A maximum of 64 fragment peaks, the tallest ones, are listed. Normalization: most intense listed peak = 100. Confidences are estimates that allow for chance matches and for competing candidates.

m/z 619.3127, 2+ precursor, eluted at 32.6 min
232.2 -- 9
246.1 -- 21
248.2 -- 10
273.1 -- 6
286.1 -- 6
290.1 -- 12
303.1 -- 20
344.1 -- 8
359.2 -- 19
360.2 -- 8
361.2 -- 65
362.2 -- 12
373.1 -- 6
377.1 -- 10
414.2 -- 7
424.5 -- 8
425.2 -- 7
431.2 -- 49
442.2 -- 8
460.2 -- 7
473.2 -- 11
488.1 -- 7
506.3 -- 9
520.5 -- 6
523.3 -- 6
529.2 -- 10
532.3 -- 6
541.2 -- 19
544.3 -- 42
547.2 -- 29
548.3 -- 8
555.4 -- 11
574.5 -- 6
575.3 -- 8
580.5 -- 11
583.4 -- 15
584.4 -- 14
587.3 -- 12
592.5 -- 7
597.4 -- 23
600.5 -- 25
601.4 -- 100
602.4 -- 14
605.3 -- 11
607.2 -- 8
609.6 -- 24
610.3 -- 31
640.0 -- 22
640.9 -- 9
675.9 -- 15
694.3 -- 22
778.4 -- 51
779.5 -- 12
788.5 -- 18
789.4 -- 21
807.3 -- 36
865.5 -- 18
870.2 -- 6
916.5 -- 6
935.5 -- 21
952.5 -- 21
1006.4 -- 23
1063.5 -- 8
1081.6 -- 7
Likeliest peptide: GVESSYAIQAGR
Probability: 0.99
Elemental formula: C52H84N16O19
Error: +0.8 ppm
Explained intensity: 41%
Cleavages seen: 9 of 11
Stretches of unproven order: G1-V2, Y6-A7
Interpreted peaks:
m/z 232.2: y2
m/z 303.1: y3
m/z 431.2: y4
m/z 544.3: y5
m/z 778.4: y7
m/z 865.5: y8
m/z 952.5: y9
m/z 1081.6: y10
m/z 541.2: y10++
m/z 373.1: b4
m/z 460.2: b5
m/z 694.3: b7
m/z 807.3: b8
m/z 1006.4: b10
m/z 1063.5: b11
m/z 414.2: y4-NH3
m/z 442.2: b5-H2O
m/z 605.3: b6-H2O
m/z 789.4: b8-H2O
m/z 935.5: b9 or y9-NH3
m/z 610.3: p-H2O++
m/z 779.5: y7 isotope

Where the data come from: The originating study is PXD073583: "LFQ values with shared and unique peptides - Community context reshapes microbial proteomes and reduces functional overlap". Synthetic consortia of gut-derived bacteria were grown as single cultures, pairwise cultures and four-member communities in YCFA medium with wheat straw fiber or fructose as the carbon source. Proteomes of cell pellets and supernatants were profiled to test how community partners, versus carbon source, shape each species' protein abundance and functional overlap. Experimental condition: medium: YCFA medium. The protease here was trypsin. Dissociation method: CID. Expect fragment mass errors of up to 0.5 m/z.